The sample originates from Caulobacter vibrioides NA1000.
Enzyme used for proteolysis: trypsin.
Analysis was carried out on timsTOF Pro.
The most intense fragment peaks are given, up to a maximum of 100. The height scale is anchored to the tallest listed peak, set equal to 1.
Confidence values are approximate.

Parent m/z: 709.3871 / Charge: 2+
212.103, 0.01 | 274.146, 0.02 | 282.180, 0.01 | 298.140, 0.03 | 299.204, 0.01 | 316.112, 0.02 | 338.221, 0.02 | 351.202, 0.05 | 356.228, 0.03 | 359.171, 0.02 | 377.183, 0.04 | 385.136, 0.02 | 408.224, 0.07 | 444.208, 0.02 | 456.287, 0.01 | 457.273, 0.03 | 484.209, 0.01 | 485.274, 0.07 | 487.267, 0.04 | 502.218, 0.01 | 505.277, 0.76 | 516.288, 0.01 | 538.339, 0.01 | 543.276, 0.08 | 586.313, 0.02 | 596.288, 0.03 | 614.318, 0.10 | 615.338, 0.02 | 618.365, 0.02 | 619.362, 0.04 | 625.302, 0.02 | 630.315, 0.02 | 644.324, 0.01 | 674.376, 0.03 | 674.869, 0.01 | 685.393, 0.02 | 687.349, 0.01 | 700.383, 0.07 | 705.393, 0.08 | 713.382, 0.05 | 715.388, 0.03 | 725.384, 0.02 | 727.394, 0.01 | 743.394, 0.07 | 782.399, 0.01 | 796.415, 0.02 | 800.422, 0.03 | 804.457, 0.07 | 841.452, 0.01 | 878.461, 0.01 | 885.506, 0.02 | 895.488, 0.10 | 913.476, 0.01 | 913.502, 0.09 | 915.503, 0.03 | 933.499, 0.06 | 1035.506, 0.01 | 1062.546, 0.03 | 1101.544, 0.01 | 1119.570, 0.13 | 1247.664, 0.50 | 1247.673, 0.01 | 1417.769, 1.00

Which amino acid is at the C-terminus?
The residue is lysine (K).

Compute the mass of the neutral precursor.
With 1.00728 as the proton mass, (m/z − 1.00728) × 2 = 1416.760 Da.

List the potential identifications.
AVKGEEVSIPGFGK [0.99]

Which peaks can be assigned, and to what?
282.180  b3-NH3
299.204  b3
316.112  internal-GEE
338.221  b4-H2O
351.202  y3
356.228  b4
359.171  internal-PGFG
408.224  y4
444.208  internal-KGEE
485.274  b5
505.277  y5
614.318  b6
615.338  y12-H2O++
618.365  y6
700.383  prec-H2O++
705.393  y7
713.382  b7
782.399  b8-H2O
800.422  b8
804.457  y8
885.506  a9
895.488  b9-H2O
913.502  b9
915.503  y9-H2O
933.499  y9
1062.546  y10
1101.544  y11-H2O
1119.570  y11
1247.664  y12
1417.769  prec